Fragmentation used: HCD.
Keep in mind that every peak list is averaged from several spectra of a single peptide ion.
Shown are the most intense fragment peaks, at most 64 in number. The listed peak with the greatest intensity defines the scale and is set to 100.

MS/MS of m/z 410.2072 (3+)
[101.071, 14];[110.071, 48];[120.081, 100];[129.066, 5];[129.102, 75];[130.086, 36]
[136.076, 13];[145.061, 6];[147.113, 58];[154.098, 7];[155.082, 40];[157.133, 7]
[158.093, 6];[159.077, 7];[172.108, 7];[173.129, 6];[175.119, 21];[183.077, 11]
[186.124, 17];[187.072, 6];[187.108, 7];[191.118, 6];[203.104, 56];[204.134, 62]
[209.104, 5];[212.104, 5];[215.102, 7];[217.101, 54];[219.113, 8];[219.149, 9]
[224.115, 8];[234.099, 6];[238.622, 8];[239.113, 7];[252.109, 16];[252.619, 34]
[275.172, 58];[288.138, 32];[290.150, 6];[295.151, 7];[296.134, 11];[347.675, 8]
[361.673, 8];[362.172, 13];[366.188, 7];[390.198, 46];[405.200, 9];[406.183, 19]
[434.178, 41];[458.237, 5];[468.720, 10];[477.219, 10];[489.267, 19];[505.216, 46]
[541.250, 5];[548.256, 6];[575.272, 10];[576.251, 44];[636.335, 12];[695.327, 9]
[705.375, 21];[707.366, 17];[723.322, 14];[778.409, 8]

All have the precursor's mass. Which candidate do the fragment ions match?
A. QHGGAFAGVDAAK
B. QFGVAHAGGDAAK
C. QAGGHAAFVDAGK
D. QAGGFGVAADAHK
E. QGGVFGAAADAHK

C: QAGGHAAFVDAGK. b and y ions that find a matching peak: 2 for A, 2 for B, 9 for C, 2 for D and 1 for E.

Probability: 99%
Marked peaks:
y(1) 147.113
y(2) 204.134
y(3) 275.172
y(4) 390.198
y(5) 489.267
y(6) 636.335
y(7) 707.366
y(8) 778.409
y(9)++ 458.237
y(1)-H2O 129.102
y(1)-NH3 130.086
y(2)-H2O 186.124
y(2)-NH3 187.108
b(2)-NH3 183.077
b(3)-H2O 239.113
b(4)-H2O 296.134
b(5)-NH3 434.178
b(5)-H2O++ 217.101
b(6)-NH3 505.216
b(6)-H2O++ 252.619
b(7)-H2O 575.272
b(7)-NH3 576.251
b(7)-H2O++ 288.138
b(8)-NH3 723.322
b(8)-H2O++ 361.673
b(10)-H2O++ 468.720
a(1) 101.071
a(2) 172.108
int(AG) 129.066
int(DA-CO) 159.077
int(DA) 187.072
int(AF-CO) 191.118
int(HA) 209.104
int(VD) 215.102
int(AF) 219.113
int(GGH) 252.109
int(AAF) 290.150
int(FVD) 362.172
imm. H 110.071
imm. F 120.081